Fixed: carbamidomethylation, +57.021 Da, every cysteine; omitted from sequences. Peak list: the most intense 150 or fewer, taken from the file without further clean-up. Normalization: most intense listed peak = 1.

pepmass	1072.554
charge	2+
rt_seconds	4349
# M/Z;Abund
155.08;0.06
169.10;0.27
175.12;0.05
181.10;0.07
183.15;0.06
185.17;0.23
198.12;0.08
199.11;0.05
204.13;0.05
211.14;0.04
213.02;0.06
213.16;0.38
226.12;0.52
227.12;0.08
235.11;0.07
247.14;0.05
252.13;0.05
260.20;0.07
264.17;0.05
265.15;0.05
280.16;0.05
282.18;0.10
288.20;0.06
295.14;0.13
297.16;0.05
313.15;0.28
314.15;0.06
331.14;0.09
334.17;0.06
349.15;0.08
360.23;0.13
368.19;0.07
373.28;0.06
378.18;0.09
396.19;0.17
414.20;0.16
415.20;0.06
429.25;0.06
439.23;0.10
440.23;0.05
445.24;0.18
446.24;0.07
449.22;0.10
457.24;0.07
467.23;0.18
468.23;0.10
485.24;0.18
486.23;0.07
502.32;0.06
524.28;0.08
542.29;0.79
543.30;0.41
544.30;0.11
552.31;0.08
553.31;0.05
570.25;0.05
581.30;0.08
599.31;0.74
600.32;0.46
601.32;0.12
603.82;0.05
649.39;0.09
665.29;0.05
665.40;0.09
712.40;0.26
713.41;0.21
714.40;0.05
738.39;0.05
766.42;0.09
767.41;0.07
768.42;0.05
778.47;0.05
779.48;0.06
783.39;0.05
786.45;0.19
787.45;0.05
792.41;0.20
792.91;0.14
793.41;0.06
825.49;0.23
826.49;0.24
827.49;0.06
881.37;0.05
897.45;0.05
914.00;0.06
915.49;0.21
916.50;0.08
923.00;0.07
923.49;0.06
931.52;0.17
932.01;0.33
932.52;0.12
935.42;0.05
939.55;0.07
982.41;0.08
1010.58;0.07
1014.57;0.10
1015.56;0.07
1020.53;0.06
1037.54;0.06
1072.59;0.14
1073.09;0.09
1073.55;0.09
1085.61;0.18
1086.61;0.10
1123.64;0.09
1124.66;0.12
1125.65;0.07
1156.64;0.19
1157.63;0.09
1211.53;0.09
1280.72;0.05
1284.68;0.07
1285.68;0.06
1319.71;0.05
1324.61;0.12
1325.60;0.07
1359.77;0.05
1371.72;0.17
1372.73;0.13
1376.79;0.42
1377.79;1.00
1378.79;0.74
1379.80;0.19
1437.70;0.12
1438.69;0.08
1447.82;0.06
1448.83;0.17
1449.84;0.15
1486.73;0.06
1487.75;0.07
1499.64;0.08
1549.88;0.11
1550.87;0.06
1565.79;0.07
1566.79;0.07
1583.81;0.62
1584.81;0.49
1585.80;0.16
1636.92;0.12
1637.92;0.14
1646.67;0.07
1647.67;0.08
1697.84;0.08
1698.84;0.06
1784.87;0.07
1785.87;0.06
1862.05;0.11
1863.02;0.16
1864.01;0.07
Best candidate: IVFSNPDSQAAVEHFELLK [almost certain]
Elemental formula: C98H150N24O30
Backbone bonds with an ion: 16 of 18
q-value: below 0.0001
Taxon: Dreissena polymorpha
Order not fixed by the main ion series: I1-V2, L18-K19
Labelled peaks: 260.20 [y_2] | 373.28 [y_3] | 502.32 [y_4] | 649.39 [y_5] | 786.45 [y_6] | 915.49 [y_7] | 1014.57 [y_8] | 1085.61 [y_9] | 1156.64 [y_10] | 1284.68 [y_11] | 1371.72 [y_12] | 1486.73 [y_13] | 1583.81 [y_14] | 792.41 [y_14^2] | 1697.84 [y_15] | 1784.87 [y_16] | 213.16 [b_2] | 360.23 [b_3] | 1565.79 [y_14-H2O] | 783.39 [y_14-H2O^2] | 429.25 [b_4-H2O] | 185.17 [a_2] | 331.14 [int FSN-H2O] | 334.17 [int VFS] | 349.15 [int FSN] | 570.25 [int PDSQAA] | 787.45 [y_6 M+1] | 792.91 [y_14^2 M+1] | 793.41 [y_14^2 M+2] | 916.50 [y_7 M+1] | 1015.56 [y_8 M+1] | 1086.61 [y_9 M+1] | 1285.68 [y_11 M+1] | 1372.73 [y_12 M+1] | 1566.79 [y_14-H2O M+1] | 1584.81 [y_14 M+1] | 1698.84 [y_15 M+1] | 1785.87 [y_16 M+1]

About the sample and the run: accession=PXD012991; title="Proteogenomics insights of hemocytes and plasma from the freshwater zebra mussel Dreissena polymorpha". Sample source (organism): Dreissena polymorpha. Protein digestion was performed with trypsin. The spectra were recorded on Q Exactive.